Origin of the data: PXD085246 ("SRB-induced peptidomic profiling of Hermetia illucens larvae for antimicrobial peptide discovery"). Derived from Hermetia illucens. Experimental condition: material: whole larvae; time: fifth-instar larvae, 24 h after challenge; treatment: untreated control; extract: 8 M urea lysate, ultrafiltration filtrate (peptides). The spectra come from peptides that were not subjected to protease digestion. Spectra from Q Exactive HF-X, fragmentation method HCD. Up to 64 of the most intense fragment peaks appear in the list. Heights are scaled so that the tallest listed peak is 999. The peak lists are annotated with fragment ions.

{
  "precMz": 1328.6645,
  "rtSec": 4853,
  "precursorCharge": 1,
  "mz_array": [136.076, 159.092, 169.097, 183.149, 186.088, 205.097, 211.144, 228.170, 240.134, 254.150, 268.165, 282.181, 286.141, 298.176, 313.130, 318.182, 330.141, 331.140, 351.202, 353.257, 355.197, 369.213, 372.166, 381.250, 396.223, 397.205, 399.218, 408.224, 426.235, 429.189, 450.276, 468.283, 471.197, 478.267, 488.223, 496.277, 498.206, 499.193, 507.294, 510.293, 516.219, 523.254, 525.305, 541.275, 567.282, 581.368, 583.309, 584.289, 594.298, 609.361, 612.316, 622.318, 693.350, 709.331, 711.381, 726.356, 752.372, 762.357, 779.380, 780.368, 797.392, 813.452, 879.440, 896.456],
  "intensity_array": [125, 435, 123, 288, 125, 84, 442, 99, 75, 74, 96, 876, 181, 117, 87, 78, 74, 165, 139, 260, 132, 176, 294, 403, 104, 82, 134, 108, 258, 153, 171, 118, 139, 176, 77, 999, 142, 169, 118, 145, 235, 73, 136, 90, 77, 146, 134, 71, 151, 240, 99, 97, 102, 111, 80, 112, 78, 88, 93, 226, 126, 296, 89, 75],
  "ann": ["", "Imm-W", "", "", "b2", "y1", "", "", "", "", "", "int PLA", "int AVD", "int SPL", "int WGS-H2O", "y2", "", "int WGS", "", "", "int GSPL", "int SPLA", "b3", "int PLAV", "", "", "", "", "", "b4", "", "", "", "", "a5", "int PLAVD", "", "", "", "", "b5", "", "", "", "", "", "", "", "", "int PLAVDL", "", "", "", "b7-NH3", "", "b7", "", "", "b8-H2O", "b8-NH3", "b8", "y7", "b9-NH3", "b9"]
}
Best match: NAWGSPLAVDLW, very high, 99%
Modifications: none
Elemental formula: C63H89N15O17
Theoretical neutral mass: 1327.6561 Da
Observed mass: 1327.657 Da